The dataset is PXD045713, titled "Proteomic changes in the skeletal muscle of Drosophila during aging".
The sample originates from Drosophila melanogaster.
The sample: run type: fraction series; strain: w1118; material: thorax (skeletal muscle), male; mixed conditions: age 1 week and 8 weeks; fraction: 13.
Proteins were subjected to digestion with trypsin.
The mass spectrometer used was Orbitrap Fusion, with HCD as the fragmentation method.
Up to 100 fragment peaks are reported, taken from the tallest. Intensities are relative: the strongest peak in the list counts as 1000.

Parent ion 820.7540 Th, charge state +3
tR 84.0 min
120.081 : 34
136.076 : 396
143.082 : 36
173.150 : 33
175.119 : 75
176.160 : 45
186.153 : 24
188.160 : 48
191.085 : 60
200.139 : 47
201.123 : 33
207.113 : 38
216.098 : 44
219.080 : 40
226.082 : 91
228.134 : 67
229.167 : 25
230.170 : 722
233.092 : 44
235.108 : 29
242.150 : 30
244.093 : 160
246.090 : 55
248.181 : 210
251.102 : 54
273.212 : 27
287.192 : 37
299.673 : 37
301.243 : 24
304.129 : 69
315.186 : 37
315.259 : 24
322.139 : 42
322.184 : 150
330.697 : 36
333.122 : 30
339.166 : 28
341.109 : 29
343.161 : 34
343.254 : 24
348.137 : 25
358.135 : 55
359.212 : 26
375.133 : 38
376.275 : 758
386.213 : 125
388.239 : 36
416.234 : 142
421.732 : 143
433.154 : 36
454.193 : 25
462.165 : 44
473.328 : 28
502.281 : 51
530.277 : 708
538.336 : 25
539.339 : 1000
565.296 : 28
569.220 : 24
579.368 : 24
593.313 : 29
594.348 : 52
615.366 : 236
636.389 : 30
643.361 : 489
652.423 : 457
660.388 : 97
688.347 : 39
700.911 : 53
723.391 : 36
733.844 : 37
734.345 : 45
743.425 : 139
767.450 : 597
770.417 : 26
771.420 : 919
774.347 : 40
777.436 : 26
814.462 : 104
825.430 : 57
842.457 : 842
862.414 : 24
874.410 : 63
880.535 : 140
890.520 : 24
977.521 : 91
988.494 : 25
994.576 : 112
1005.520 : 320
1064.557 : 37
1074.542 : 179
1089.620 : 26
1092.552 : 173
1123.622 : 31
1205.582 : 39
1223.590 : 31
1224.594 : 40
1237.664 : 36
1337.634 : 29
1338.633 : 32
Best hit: (tmt)-GENLQAYSMNENLDIYK(tmt)
Reliability: secure, 99%
Mods: a TMT 6/10/11-plex tag on the N-terminus and a TMT 6/10/11-plex tag on K17 | Molecular formula: C102[13C]8H172N24[15N]2O35S | Error: -0.3 ppm | Explained intensity: 83% | Cleavages seen: 16 of 16 | Order not fixed by the main ion series: none
Fragment annotation: 376.275 = y(1), 539.339 = y(2), 652.423 = y(3), 767.450 = y(4), 880.535 = y(5), 994.576 = y(6), 1123.622 = y(7), 1237.664 = y(8), 287.192 = b(1), 416.234 = b(2), 530.277 = b(3), 643.361 = b(4), 771.420 = b(5), 842.457 = b(6), 1005.520 = b(7), 1092.552 = b(8), 1223.590 = b(9), 1337.634 = b(10), 825.430 = b(6)-NH3, 988.494 = b(7)-NH3, 1074.542 = b(8)-H2O, 1205.582 = b(9)-H2O, 388.239 = a(2), 502.281 = a(3), 615.366 = a(4), 743.425 = a(5), 814.462 = a(6), 977.521 = a(7), 1064.557 = a(8), 191.085 = internal-SM-CO, 200.139 = internal-NL-CO, 207.113 = internal-AY-CO, 216.098 = internal-EN-CO, 219.080 = internal-SM, 226.082 = internal-EN-H2O, 228.134 = internal-NL, 233.092 = internal-YS-H2O, 235.108 = internal-AY, 242.150 = internal-LQ, 244.093 = internal-EN, 246.090 = internal-MN, 251.102 = internal-YS, 304.129 = internal-AYS-H2O, 322.139 = internal-AYS, 333.122 = internal-SMN, 343.161 = internal-NLD, 358.135 = internal-NEN, 375.133 = internal-MNE, 462.165 = internal-SMNE, 136.076 = imm Y, 230.170 = intact tag, 1224.594 = b(9) 13C, 1338.633 = b(10) 13C